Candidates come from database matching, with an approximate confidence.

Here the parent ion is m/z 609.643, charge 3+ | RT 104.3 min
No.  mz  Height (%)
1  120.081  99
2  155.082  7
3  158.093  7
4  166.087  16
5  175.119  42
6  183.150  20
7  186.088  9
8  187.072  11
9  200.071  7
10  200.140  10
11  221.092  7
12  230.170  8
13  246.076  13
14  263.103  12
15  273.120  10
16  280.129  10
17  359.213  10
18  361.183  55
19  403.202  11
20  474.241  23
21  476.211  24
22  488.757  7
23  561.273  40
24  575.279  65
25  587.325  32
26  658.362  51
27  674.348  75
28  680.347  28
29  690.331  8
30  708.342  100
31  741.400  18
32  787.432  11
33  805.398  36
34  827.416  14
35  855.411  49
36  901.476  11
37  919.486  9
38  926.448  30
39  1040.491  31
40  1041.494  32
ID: [+229.1629]-EDSFFANIVVDADR (prob. 99%)
Modifications: a TMT 6/10/11-plex tag on the N-terminus
Molecular formula: C78[13C]4H124N19[15N]O27
Theoretical neutral mass: 1825.9049 Da
Share of listed intensity explained: 75%
Bonds covered: 12 of 13
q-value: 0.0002
From protein: Protein yellow (yellow-c, Q9VJQ3)
Position in protein: 206-219
Precursor neutral mass: 1825.907 Da
Order taken from the database: A12-D13
Fragment annotation:
708.342 → b(4)
120.081 → immonium F
674.348 → y(6)
575.279 → y(5)
361.183 → y(3)
855.411 → b(5)
175.119 → y(1)
561.273 → b(3)
1041.494 → b(7) isotope
1040.491 → b(7)
926.448 → b(6)
680.347 → a(4)
476.211 → y(4)
474.241 → b(2)
827.416 → a(5)
787.432 → y(7)
901.476 → y(8)
187.072 → int. DA
359.213 → b(1)
273.120 → y(2)-NH3
186.088 → int. AN
690.331 → b(4)-H2O
230.170 → tag ion
158.093 → y(1)-NH3

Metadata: Source organism: Drosophila melanogaster. Experimental condition: run type: fraction series; strain: w1118; material: thorax (skeletal muscle), male; mixed conditions: age 1 week and 8 weeks; fraction: 12. The protease used was trypsin. Instrument used: Orbitrap Fusion. Fragmentation used: HCD.